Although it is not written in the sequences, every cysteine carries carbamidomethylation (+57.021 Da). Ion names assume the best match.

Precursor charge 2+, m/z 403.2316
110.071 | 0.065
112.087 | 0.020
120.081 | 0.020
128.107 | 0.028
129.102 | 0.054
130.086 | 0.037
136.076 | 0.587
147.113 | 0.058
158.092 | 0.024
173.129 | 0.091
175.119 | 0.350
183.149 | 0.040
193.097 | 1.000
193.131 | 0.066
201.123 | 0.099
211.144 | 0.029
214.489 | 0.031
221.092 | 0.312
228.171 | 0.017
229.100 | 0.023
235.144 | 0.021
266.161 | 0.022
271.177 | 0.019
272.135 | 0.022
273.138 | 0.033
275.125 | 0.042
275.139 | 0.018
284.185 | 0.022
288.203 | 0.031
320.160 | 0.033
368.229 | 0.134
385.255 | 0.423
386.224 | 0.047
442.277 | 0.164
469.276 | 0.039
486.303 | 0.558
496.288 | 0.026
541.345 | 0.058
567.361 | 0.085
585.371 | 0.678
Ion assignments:
112.087,imm R-NH3
136.076,imm Y
158.092,y_1-NH3+
173.129,internal VT-CO
175.119,y_1+
183.149,internal PI-CO
193.097,a_2+
201.123,internal VT
211.144,internal PI
221.092,b_2+
235.144,y_4-NH3++
271.177,y_2-NH3+
284.185,y_5-H2O++
288.203,y_2+
320.160,b_3+
368.229,y_3-NH3+
385.255,y_3+
469.276,y_4-NH3+
486.303,y_4+
567.361,y_5-H2O+
585.371,y_5+
Likeliest peptide: GYVTPIR
How sure: very strong, 99%
Alternative assignments: nothing close
PTMs: none; Theoretical neutral mass: 804.4494 Da; Precursor error: -0.9 ppm; Explained intensity: 85%; Precursor neutral mass: 804.449 Da

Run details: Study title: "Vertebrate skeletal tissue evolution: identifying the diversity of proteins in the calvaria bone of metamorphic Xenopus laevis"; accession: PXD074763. Derived from Xenopus laevis. Sample details: material: calvaria bone (frontoparietal); time: stage NF60 (metamorphic tadpole). The protein sample was treated with trypsin for digestion. Fragment spectra were generated by HCD and measured on Q Exactive HF-X.